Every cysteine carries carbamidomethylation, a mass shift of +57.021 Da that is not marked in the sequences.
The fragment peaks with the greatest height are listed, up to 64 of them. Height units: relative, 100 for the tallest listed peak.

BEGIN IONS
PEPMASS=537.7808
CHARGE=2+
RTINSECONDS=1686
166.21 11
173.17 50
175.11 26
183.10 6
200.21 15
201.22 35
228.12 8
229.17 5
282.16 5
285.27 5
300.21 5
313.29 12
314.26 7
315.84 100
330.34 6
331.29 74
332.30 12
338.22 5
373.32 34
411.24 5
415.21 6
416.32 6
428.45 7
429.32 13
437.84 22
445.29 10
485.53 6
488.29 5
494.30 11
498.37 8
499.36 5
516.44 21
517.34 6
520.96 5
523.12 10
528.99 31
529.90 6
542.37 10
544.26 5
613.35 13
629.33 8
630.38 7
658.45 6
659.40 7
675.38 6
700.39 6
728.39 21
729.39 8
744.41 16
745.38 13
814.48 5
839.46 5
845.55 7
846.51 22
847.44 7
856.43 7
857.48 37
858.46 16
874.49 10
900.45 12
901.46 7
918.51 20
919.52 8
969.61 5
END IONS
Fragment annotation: 175.11 y1; 331.29 y2; 315.84 y5^2; 373.32 y6^2; 874.49 y7; 437.84 y7^2; 494.30 y8^2; 201.22 b2; 330.34 b3; 445.29 b4; 629.33 b6; 744.41 b7; 900.45 b8; 313.29 y2-18; 429.32 y3-17; 542.37 y4-17; 613.35 y5-17; 728.39 y6-17; 856.43 y7-18; 857.48 y7-17; 969.61 y8-18; 183.10 b2-18; 498.37 b5-18; 173.17 a2; 488.29 a5; 528.99 parent-18^2; 729.39 y6-17 isotope; 858.46 y7-17 isotope; 901.46 b8 isotope
Rank 1: SLEDALDRR (almost certain, 99%)
Modifications: none | Chemical formula: C43H75N15O17 | Cleavages seen: 7 of 8 | Neutral mass: 1073.547 Da | Stretches of unproven order: A5-L6

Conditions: Experimental condition: organism: enrichment culture (Acetobacterium wieringae and Comamonas sp.); material: cells; medium: H2/bicarbonate minimal medium; treatment: isoprene; time: 10 days. The protease used was trypsin. Acquisition: HCD on Orbitrap Fusion Lumos. Fragment m/z values are accurate only to about 0.5.